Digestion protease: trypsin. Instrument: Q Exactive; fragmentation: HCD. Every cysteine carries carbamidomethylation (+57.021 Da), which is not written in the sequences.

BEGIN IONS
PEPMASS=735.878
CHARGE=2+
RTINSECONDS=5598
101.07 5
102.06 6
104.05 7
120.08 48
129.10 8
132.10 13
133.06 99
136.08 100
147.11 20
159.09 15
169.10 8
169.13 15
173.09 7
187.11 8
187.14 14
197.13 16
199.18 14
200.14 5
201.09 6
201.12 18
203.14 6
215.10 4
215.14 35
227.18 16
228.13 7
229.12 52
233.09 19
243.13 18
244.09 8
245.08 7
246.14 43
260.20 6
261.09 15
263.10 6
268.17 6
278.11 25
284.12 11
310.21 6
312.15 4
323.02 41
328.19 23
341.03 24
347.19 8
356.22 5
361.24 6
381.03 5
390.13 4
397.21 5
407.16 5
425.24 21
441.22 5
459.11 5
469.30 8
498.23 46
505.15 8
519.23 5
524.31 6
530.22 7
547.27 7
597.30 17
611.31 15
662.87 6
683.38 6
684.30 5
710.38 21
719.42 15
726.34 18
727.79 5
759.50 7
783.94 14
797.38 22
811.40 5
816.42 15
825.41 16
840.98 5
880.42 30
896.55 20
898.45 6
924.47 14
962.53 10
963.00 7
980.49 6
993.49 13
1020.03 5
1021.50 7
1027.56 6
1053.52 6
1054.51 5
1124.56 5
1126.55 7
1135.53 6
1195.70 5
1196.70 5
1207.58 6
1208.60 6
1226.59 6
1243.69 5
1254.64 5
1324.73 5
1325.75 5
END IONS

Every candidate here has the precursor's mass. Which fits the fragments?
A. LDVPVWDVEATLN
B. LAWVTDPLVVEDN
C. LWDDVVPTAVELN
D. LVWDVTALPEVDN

Candidate A: LDVPVWDVEATLN. b and y ion matches: 13 for A, 1 for B, 4 for C and 1 for D.

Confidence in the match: 0.99
Explained peaks:
  133.06 y1
  229.12 b2
  498.23 int. PVWD
  246.14 y2
  328.19 b3
  710.38 b6
  425.24 b4
  201.12 a2
  726.34 int. PVWDVE
  597.30 int. PVWDV
  825.41 b7
  159.09 imm W
  924.47 b8
  347.19 y3
  228.13 y2-H2O
  530.22 int. WDVE
  547.27 y5
  1126.55 y10-NH3
  524.31 b5
  102.06 imm E
  1053.52 b9
  1208.60 b11-H2O iso1
  1207.58 b11-H2O
  1124.56 b10
  312.15 int. DVP